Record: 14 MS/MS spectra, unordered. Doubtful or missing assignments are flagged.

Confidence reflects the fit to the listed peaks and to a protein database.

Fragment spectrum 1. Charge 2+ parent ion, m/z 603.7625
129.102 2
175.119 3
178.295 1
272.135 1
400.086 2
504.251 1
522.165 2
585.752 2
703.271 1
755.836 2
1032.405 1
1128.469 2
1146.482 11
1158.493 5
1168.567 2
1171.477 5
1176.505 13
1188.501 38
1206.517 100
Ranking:
- LGIHEDSQNR with a calcium ion in place of two protons (+37.947 Da); the site is not settled: about even
Assignments: y1 175.119, y4 504.251, b6 703.271, b9 1032.405, y2-NH3 272.135, prec 1206.517

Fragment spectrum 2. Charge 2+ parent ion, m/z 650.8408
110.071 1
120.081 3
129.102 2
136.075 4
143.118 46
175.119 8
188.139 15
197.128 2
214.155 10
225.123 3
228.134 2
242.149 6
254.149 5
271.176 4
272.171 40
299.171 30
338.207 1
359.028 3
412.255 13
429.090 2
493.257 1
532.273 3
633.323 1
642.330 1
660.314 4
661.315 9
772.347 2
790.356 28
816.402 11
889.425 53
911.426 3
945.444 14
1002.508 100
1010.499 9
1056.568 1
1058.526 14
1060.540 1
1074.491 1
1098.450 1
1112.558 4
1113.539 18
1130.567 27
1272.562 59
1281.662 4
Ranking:
- [Carbamidomethyl]-IQLVEEELDR: highly likely
Theoretical neutral mass: 1299.6670 Da | Residues whose order the peaks leave open: E7-D9
Assignments: y1 175.119, y4 532.273, y5 661.315, y6 790.356, y7 889.425, y8 1002.508, y9 1130.567, b2 299.171, b3 412.255, y6-H2O 772.347, y9-H2O 1112.558, y9-NH3 1113.539, a1 143.118, a2 271.176, prec-NH3++ 642.330, internal-QL-CO 214.155, internal-QL 242.149

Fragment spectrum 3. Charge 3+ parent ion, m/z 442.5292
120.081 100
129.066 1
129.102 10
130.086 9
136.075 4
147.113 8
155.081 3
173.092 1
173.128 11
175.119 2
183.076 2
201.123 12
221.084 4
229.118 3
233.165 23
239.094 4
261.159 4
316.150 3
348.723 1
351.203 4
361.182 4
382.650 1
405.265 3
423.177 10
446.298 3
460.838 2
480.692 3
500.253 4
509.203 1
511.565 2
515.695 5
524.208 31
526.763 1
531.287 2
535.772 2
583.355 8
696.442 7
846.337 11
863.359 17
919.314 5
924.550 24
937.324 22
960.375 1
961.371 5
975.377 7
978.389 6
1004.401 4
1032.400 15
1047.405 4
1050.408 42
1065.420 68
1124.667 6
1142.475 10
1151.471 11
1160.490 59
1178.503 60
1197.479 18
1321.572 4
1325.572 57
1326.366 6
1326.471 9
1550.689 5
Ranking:
- FLSDVYPDGFK with a calcium ion in place of two protons (+37.947 Da) (unlocalised): highly likely
Source protein: Propionyl-CoA carboxylase alpha chain, mitochondrial (PCCA, P05165) | Protein positions: 503-513
Assignments: y1 147.113, y3 351.203, y6++ 382.650, y7 863.359, y8 978.389, y9 1065.420, y10 1178.503, b2 261.159, b8 975.377, b9 1032.400, y1-H2O 129.102, y1-NH3 130.086, y7-NH3 846.337, y7-H2O++ 423.177, y8-H2O 960.375, y8-H2O++ 480.692, y9-H2O 1047.405, y9-H2O++ 524.208, y10-H2O 1160.490, a2 233.165, a9 1004.401, prec 1325.572, internal-LS-CO 173.128, internal-LS 201.123, internal-LSD 316.150, imm. F 120.081, imm. Y 136.075

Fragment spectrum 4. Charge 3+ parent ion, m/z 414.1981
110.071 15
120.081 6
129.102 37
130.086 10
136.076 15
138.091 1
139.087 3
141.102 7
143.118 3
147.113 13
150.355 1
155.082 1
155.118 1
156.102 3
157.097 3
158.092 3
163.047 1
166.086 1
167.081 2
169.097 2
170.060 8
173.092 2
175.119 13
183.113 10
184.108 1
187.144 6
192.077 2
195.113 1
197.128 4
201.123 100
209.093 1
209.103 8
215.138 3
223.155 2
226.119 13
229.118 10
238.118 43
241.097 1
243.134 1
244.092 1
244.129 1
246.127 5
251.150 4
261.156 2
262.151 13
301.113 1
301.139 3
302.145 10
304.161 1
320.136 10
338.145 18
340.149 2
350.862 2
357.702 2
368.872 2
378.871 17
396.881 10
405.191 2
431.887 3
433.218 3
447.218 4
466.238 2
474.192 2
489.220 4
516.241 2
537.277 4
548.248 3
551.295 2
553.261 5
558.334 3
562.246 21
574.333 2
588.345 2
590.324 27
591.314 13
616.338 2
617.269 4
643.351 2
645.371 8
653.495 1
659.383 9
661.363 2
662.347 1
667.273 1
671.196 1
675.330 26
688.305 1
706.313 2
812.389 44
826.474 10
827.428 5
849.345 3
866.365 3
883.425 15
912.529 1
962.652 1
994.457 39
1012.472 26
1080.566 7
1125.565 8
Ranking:
- DLEAHIDS[Formyl]ANK: highly likely
Theoretical neutral mass: 1239.5731 Da | Source protein: Myosin-9 (MYH9, P35579) | Protein positions: 1621-1631 | Residues whose order the peaks leave open: D1-L2, S8-A9
Assignments: y1 147.113, y2 261.156, y4 447.218, y5 562.246, y6 675.330, y7 812.389, y8 883.425, y9 1012.472, b2 229.118, y1-H2O 129.102, y1-NH3 130.086, y2-NH3 244.129, y9-H2O 994.457, b3-H2O 340.149, b5-H2O 548.248, a2 201.123, internal-AH 209.103, internal-LE-CO 215.138, internal-HI-CO 223.155, internal-LE 243.134, internal-HI 251.150, internal-S[Formyl]AN 301.113, internal-EAH-H2O 320.136, internal-EAH 338.145, imm. H 110.071

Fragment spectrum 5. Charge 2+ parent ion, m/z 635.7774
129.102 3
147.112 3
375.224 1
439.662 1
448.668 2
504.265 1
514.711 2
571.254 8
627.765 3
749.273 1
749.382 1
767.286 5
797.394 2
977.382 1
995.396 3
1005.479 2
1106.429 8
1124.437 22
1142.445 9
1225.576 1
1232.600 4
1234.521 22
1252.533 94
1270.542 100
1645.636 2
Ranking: not identified

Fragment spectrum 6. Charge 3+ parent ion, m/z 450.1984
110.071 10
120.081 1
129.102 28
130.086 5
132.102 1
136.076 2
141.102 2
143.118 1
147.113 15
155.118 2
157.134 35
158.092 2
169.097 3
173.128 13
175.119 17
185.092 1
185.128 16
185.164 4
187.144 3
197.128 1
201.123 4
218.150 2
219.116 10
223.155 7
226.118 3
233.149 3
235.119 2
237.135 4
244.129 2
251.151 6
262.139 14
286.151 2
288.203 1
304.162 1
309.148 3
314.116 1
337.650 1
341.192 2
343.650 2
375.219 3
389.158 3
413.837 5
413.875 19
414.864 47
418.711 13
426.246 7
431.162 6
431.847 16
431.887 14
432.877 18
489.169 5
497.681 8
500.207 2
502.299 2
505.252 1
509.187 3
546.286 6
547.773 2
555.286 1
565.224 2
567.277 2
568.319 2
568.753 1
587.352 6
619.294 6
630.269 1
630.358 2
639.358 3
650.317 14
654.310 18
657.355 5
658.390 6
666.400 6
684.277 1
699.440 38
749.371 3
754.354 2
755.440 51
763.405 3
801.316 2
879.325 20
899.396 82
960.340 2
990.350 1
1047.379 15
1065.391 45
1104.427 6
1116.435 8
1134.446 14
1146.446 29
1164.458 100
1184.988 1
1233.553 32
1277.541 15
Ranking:
- ALVADSHPESER and a calcium ion in place of two protons (+37.947 Da), position not fixed by the fragments: highly likely
Source protein: Spectrin beta chain, non-erythrocytic 1 (SPTBN1, Q01082) | Protein positions: 1657-1668
Assignments: y1 175.119, y2 304.162, y5++ 309.148, y6 754.354, y8++ 497.681, y9 1065.391, y10 1164.458, y11 1277.541, b2 185.128, y1-NH3 158.092, y2-H2O 286.151, y8-NH3++ 489.169, y9-H2O 1047.379, y10-H2O 1146.446, y11-H2O++ 630.269, a2 157.134, imm. H 110.071

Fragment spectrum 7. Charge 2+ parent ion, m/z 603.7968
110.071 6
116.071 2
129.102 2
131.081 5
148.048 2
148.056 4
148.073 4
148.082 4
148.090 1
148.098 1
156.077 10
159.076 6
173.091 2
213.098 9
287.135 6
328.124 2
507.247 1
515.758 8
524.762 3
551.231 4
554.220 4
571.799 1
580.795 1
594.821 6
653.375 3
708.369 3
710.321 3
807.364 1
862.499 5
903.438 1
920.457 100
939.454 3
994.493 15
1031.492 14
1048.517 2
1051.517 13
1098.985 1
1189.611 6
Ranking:
- SAQPLRPEDGH: almost certain
Theoretical neutral mass: 1205.5789 Da | Source protein: Programmed cell death protein 1 (PDCD1, Q15116) | Protein positions: 273-283 | Termini: one end was not made by the enzyme | Residues whose order the peaks leave open: S1-A2, P4-L5, P7-E8
Assignments: y1 156.077, y2 213.098, y3 328.124, y5 554.220, y6 710.321, y8 920.457, y9 1048.517, y9++ 524.762, b2 159.076, b3 287.135, b6 653.375, b9 994.493, b10 1051.517, y8-NH3 903.438, y9-NH3 1031.492, y9-H2O++ 515.758, a2 131.081, internal-PLRPED 708.369, imm. H 110.071

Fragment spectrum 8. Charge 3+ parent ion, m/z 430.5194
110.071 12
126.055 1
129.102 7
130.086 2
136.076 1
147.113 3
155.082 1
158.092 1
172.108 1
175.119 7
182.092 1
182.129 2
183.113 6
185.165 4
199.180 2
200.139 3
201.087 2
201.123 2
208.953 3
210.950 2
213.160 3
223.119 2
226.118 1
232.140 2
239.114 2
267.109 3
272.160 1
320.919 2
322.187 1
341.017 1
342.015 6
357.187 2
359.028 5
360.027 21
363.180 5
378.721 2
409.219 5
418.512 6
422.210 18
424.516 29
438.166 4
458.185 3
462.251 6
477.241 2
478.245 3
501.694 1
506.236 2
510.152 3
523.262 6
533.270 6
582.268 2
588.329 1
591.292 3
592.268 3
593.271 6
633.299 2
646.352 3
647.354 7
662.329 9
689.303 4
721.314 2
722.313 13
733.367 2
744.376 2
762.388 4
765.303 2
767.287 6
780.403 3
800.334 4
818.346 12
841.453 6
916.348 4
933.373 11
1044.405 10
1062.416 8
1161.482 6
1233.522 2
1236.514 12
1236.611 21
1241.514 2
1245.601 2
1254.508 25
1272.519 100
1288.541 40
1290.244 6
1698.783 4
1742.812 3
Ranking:
- QVEDEKNSFR plus a calcium ion in place of two protons (+37.947 Da), site not determined: highly likely
Source protein: Myosin-9 (MYH9, P35579) | Protein positions: 1333-1342
Assignments: y1 175.119, y2 322.187, y3 409.219, y4 523.262, y6 780.403, y7 933.373, y8 1062.416, y9 1161.482, b4 510.152, b6 767.287, y1-NH3 158.092, y4-NH3 506.236, y6-H2O 762.388, y7-NH3 916.348, y7-H2O++ 458.185, y8-H2O 1044.405, a2 200.139, prec-H2O+++ 424.516

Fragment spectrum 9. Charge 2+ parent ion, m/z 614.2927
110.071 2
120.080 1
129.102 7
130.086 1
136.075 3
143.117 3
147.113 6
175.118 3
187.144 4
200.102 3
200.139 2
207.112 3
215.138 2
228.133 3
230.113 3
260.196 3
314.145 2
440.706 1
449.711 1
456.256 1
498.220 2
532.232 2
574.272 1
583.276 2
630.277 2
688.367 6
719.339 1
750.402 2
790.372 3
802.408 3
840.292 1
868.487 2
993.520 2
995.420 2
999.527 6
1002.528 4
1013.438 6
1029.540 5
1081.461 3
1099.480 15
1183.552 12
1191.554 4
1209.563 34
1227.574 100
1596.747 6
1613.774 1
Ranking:
- TIDDLEDKLK plus a calcium ion in place of two protons (+37.947 Da), site not determined: about even
Assignments: y1 147.113, y2 260.196, y8 1013.438, b2 215.138, b7 840.292, b9 1081.461, y1-H2O 129.102, y1-NH3 130.086, y8-H2O 995.420, y8-H2O++ 498.220, b9-H2O++ 532.232, a2 187.144, prec 1227.574

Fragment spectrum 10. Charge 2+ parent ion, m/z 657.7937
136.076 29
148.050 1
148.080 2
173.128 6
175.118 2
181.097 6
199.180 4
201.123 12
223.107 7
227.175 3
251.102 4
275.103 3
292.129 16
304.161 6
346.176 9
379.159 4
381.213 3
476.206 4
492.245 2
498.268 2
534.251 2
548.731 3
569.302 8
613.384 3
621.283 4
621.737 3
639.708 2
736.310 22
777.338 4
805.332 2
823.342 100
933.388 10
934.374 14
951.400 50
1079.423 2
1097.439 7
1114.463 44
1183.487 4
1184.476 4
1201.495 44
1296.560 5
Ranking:
- ISYQSS[Formyl]STEER: highly likely
Theoretical neutral mass: 1313.5735 Da | Residues whose order the peaks leave open: T8-E9
Assignments: y1 175.118, y2 304.161, y4 534.251, y5 621.283, y6 736.310, y7 823.342, y8 951.400, y8++ 476.206, y9 1114.463, y10 1201.495, b2 201.123, b4 492.245, y7-H2O 805.332, y8-H2O 933.388, y8-NH3 934.374, y9-NH3 1097.439, y9-H2O++ 548.731, y10-H2O 1183.487, y10-NH3 1184.476, b3-H2O 346.176, a2 173.128, internal-SY-CO 223.107, internal-SY 251.102, internal-YQ 292.129, internal-SYQ 379.159, imm. Y 136.076

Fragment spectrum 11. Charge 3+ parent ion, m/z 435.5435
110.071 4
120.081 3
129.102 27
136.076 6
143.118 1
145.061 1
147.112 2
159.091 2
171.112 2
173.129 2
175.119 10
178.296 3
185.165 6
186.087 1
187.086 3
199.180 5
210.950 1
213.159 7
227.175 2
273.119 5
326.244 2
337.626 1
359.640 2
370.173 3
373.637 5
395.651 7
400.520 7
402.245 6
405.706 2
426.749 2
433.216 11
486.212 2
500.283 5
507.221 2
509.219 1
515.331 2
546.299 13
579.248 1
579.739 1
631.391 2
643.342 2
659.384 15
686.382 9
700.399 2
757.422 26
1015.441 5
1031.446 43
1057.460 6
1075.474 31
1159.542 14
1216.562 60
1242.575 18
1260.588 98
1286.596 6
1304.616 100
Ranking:
- TKYETELNLR + a calcium ion in place of two protons (+37.947 Da) (site open): about even
Assignments: y1 175.119, y3 402.245, y4 515.331, y8 1075.474, b6++ 395.651, b8++ 509.219, y8-H2O 1057.460, prec 1304.616, imm. Y 136.076

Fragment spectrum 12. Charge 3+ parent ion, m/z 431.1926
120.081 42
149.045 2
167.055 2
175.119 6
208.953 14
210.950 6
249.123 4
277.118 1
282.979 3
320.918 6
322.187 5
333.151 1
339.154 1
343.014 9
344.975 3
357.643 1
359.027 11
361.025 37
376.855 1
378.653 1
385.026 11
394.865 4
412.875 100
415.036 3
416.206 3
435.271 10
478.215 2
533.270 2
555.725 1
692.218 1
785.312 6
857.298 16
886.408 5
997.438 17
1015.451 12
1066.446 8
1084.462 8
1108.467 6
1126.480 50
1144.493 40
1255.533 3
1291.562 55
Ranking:
- FEELNADLFR, carrying a calcium ion in place of two protons (+37.947 Da) at an undetermined site: highly likely
Assignments: y1 175.119, y2 322.187, y3 435.271, y7 886.408, y8 1015.451, y8+++ 339.154, y9 1144.493, b2 277.118, b7 857.298, y6-NH3++ 378.653, y8-H2O 997.438, y9-H2O 1126.480, a2 249.123, prec 1291.562, imm. F 120.081

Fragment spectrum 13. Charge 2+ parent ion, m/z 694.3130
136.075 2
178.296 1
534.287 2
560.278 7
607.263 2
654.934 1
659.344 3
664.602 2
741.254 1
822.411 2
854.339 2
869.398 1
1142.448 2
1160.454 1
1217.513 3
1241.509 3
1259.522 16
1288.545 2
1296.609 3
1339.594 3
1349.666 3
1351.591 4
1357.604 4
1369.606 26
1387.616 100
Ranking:
- VASGC[Carbamidomethyl]LDINSSVK plus a calcium ion in place of two protons (+37.947 Da), site not determined: about even
Assignments: y5 534.287, y11 1217.513, y12 1288.545, b7 741.254, b8 854.339, b11 1142.448, b12 1241.509, prec 1387.616

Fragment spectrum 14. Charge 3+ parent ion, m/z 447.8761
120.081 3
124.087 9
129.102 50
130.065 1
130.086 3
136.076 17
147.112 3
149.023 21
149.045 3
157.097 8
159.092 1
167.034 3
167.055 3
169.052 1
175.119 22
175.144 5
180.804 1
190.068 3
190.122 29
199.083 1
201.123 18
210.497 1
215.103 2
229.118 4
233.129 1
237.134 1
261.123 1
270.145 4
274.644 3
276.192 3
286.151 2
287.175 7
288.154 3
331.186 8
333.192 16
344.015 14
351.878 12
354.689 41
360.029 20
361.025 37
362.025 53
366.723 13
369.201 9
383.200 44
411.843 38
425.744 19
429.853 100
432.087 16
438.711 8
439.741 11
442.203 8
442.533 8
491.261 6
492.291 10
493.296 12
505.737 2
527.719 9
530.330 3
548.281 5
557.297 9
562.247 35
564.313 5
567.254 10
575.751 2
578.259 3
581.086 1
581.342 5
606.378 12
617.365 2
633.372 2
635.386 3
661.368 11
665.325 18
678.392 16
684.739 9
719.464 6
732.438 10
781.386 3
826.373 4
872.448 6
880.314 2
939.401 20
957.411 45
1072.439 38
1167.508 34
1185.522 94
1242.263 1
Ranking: not identified

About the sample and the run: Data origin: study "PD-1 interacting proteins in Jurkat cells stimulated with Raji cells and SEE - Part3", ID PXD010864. Origin (species): Homo sapiens. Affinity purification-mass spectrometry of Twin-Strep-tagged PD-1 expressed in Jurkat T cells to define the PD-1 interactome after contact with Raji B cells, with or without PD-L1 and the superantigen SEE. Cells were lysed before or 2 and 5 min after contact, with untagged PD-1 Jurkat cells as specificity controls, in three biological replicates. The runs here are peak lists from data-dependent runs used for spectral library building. The protease here was trypsin. MS/MS acquired on Orbitrap Fusion Lumos. Peaks come from MaxQuant's processed lists, in which most multiply charged fragments are given as 1+.